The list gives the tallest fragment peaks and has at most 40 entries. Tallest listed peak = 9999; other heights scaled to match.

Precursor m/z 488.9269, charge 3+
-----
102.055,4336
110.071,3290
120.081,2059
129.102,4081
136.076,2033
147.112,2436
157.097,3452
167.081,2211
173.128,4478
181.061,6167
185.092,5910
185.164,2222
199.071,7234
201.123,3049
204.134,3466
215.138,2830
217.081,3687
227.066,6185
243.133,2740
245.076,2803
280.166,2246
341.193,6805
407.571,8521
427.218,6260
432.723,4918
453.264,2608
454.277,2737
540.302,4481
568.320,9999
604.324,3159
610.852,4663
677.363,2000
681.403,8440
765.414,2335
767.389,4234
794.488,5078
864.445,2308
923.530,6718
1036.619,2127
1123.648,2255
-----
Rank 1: EDPSIEIINIHGK
ID confidence: 99%
Mods: none
Monoisotopic mass: 1463.7620 Da
Intensity explained: 75%
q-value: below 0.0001
Measured neutral mass: 1463.759 Da
Residues the ladder does not order: E1-D2
Annotation:
  102.055 a1
  110.071 imm(H)
  129.102 y1-H2O
  147.112 y1
  157.097 PS-CO internal
  167.081 PS-H2O internal
  173.128 SI-CO internal
  185.092 PS internal
  201.123 SI internal
  204.134 y2
  215.138 IE-CO internal
  217.081 a2
  227.066 b2-H2O
  243.133 IE internal
  245.076 b2
  341.193 y3
  407.571 y11³⁺
  427.218 PSIE internal
  453.264 y8-H2O²⁺
  454.277 y4
  540.302 PSIEI internal
  568.320 y5
  610.852 y11²⁺
  681.403 y6
  794.488 y7
  923.530 y8
  1036.619 y9
  1123.648 y10

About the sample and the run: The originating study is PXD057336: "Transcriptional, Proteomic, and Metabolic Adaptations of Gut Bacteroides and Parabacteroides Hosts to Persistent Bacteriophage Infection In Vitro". Proteins were digested with trypsin. Fragmentation: HCD; instrument: Orbitrap Exploris 480.